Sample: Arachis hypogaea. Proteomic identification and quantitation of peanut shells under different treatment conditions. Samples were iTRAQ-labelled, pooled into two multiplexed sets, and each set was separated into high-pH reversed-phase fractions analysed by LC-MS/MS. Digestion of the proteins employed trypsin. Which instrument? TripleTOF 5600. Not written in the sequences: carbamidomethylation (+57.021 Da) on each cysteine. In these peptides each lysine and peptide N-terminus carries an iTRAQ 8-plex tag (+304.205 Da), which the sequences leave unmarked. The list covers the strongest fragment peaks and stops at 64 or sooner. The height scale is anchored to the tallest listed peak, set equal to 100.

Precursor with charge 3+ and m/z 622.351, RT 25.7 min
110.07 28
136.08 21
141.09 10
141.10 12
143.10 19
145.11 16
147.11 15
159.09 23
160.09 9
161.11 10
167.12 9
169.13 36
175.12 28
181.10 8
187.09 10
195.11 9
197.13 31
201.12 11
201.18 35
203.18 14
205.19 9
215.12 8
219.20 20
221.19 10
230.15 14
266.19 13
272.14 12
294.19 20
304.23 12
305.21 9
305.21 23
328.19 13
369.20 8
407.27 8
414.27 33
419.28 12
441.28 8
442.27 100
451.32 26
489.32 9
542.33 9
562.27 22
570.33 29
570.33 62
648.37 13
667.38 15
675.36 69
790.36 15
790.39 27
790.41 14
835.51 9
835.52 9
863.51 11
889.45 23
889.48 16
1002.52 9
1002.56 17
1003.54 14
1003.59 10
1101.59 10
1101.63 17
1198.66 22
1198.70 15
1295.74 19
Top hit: HQPPVLVDLSWNR (near certain, 99%)
Mods: only the fixed ones
Formula: C78[13C]7H133N24[15N]O22
Theoretical neutral mass: 1864.0262 Da
Bonds covered: 10 of 12
Neutral mass: 1864.031 Da
Specificity: one end was not made by the enzyme
Assigned peaks: 110.07 is immonium H; 159.09 is immonium W; 167.12 is int. PP-CO; 169.13 is int. PV-CO; 175.12 is y1; 195.11 is int. PP; 197.13 is int. PV; 201.12 is int. LS; 272.14 is y2-NH3; 305.21 is tag ion; 328.19 is int. LVD; 414.27 is a1; 442.27 is b1; 542.33 is a2; 562.27 is y4; 570.33 is b2; 648.37 is y11++; 667.38 is b3; 675.36 is y5; 790.39 is y6; 835.51 is a5; 863.51 is b5; 889.45 is y7; 1002.56 is y8; 1101.59 is y9; 1198.66 is y10